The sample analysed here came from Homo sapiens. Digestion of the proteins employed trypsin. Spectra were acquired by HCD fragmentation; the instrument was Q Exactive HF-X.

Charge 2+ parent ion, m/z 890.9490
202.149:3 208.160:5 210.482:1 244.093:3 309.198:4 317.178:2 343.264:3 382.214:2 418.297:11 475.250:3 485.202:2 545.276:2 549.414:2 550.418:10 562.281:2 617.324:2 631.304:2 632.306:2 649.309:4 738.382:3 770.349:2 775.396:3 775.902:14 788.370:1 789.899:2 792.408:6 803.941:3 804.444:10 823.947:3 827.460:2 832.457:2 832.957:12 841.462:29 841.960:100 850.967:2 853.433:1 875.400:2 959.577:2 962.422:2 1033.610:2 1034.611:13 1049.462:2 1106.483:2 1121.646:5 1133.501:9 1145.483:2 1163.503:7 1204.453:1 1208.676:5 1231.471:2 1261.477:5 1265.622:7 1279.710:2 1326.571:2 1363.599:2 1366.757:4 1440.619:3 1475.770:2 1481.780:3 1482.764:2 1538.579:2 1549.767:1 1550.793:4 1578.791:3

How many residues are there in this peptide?
It has 18 residues.

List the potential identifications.
K(+4.03)S(+79.97)DSASSPSGGADK(+4.03)PLK(+4.03)G (98%)

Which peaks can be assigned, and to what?
841.96: parent-H3PO4²⁺; 775.90: y17-H3PO4²⁺; 1034.61: y11; 418.30: y4; 550.42: y5; 804.44: b17-H3PO4²⁺; 1133.50: b13-H3PO4; 1265.62: b14-H3PO4; 208.16: y2; 1208.68: y13; 1121.65: y12; 1550.79: y17-H3PO4; 649.31: b7-H3PO4; 1366.76: y15; 244.09: internal-GAD; 343.26: internal-K(+4.03)PL; 1481.78: y16; 738.38: b16-H3PO4²⁺; 475.25: b5-H3PO4; 202.15: b2-H3PO4; 1231.47: b13; 1475.77: b16-H3PO4; 317.18: b3-H3PO4; 485.20: internal-PSGGAD; 562.28: b6-H3PO4; 1279.71: y14; 1363.60: b14; 853.43: b17²⁺

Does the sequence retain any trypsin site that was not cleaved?
None.

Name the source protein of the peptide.
Phospholipid-transporting ATPase ID (ATP8B2, P98198), residues 1192 to 1209.